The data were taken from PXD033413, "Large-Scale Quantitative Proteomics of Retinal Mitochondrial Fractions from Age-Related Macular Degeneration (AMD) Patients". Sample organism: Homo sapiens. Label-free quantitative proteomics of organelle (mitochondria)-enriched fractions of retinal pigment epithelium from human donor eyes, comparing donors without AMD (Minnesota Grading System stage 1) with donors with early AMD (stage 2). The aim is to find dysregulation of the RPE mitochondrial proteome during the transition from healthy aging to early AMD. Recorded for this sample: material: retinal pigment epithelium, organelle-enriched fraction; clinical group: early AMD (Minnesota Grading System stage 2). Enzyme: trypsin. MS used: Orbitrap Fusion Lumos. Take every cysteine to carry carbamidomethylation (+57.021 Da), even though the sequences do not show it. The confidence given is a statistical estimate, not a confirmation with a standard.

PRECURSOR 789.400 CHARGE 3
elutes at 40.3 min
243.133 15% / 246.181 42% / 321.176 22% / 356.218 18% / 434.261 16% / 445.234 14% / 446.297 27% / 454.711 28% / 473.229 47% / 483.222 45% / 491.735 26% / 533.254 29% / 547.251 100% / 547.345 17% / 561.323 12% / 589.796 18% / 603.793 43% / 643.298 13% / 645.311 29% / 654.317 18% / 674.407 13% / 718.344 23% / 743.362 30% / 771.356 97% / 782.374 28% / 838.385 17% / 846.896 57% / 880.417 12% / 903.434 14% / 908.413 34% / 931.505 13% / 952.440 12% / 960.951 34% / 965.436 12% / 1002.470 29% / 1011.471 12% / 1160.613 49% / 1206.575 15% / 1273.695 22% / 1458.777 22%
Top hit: RGAGM[+15.9949]PGQHGQITQQELDTVVK
Certainty: 70%
Other possibilities: RGAGMP[+15.9949]GQHGQITQQELDTVVK 25%
Protein: Protein ERGIC-53 (LMAN1, P49257)
Residues: 373-394
Precursor neutral mass: 2365.178 Da
Assignments for the leading candidate:
246.18 y2
446.30 y4
561.32 y5
674.41 y6
931.51 y8
1160.61 y10
1273.70 y11
1458.78 y13
643.30 b7
771.36 b8
908.41 b9
454.71 b9(2+)
965.44 b10
483.22 b10(2+)
547.25 b11(2+)
1206.58 b12
603.79 b12(2+)
654.32 b13(2+)
718.34 b14(2+)
782.37 b15(2+)
846.90 b16(2+)
903.43 b17(2+)
960.95 b18(2+)
1011.47 b19(2+)
645.31 b13-18(2+)
838.39 b16-17(2+)
952.44 b18-17(2+)
1002.47 b19-18(2+)
743.36 a8
880.42 a9
243.13 int. EL